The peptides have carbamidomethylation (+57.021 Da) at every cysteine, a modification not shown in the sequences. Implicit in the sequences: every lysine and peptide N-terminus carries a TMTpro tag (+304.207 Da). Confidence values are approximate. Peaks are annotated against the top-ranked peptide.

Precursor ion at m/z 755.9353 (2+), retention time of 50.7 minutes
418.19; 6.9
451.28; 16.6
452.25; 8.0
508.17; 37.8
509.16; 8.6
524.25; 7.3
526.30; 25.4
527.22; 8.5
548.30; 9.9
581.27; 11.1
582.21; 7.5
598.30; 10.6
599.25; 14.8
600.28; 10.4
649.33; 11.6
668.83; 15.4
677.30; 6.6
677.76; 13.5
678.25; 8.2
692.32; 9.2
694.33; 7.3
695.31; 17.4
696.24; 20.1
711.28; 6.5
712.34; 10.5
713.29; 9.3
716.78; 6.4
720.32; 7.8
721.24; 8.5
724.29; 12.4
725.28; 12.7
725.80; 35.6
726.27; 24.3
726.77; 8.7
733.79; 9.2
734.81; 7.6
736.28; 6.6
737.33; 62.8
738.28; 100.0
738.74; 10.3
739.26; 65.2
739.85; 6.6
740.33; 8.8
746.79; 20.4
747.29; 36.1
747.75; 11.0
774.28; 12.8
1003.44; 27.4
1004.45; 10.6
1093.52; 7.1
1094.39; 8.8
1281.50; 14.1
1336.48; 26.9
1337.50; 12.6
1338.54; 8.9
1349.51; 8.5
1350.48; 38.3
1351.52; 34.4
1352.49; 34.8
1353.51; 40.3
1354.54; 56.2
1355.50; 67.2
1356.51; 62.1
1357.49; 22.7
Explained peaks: [(737.33, "b1"), (508.17, "y4"), (1003.44, "b3"), (1336.48, "b6"), (746.79, "precursor-H2O++"), (451.28, "y3"), (774.28, "y6"), (1337.50, "b6 M+1"), (1004.45, "b3 M+1"), (509.16, "y4 M+1")]
Candidates, best first:
1) KHEGFER 0.85
Formula: C55[13C]14H109N15[15N]4O18; Precursor mass error: +0.8 ppm; Bond coverage: 4 of 6; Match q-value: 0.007; Species: Homo sapiens; Order taken from the database: H2-E3, F5-E6

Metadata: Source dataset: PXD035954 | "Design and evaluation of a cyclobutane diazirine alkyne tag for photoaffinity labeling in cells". Taxonomy: Homo sapiens. This study develops PALBOX, a cyclobutane diazirine alkyne photoaffinity tag with reduced pH-dependent labeling, and tests it on small molecule probes in human cells. Mass spectrometry was used to identify labeled proteins and to map probe binding sites, for example on cereblon. The protease used was trypsin. Acquisition: CID on Orbitrap Fusion Lumos. Fragments were measured at unit resolution, so match them within 0.5 m/z.